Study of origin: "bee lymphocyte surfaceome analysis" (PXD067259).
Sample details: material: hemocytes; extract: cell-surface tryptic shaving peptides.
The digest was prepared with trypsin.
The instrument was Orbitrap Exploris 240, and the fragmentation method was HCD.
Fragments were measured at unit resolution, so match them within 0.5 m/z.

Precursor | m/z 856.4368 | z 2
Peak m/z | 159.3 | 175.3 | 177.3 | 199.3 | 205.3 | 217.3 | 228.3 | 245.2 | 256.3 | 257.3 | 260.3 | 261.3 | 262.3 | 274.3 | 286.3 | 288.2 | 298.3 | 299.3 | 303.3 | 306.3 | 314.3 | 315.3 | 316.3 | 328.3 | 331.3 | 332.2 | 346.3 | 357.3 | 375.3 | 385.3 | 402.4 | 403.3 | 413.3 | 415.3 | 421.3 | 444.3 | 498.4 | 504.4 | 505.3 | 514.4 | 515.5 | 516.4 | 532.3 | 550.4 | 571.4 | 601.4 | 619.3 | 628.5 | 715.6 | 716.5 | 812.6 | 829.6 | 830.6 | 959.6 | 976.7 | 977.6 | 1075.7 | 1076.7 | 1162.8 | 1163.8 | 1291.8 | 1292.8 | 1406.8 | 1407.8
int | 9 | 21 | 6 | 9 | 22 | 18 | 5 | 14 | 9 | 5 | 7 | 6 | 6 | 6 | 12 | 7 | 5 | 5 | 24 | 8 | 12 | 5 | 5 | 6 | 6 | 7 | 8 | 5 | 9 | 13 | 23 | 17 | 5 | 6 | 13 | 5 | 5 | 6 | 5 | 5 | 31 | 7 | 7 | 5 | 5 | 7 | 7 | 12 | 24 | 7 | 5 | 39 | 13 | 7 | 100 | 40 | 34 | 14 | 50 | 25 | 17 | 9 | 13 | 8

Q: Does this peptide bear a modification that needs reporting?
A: Negative.

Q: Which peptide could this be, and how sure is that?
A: FGTDESVFNSILVQR
Match probability: 0.99

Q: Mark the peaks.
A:
175.3	y1 +R
303.3	y2 +Q
402.4	y3 +V
515.5	y4 +L
628.5	y5 +I
715.6	y6 +S
829.6	y7 +N
976.7	y8 +F
1075.7	y9 +V
1162.8	y10 +S
1291.8	y11 +E
1406.8	y12 +D
205.3	b2 +FG
306.3	b3 +T
421.3	b4 +D
550.4	b5 +E
286.3	y2-17
385.3	y3-17
498.4	y4-17
812.6	y7-17
959.6	y8-17
288.2	b3-18
532.3	b5-18
619.3	b6-18
177.3	a2
516.4	y4 iso1
716.5	y6 iso1
830.6	y7 iso1
977.6	y8 iso1
1076.7	y9 iso1
1163.8	y10 iso1
1292.8	y11 iso1
1407.8	y12 iso1

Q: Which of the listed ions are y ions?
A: y1, y2, y3, y4, y5, y6, y7, y8, y9, y10, y11 and y12.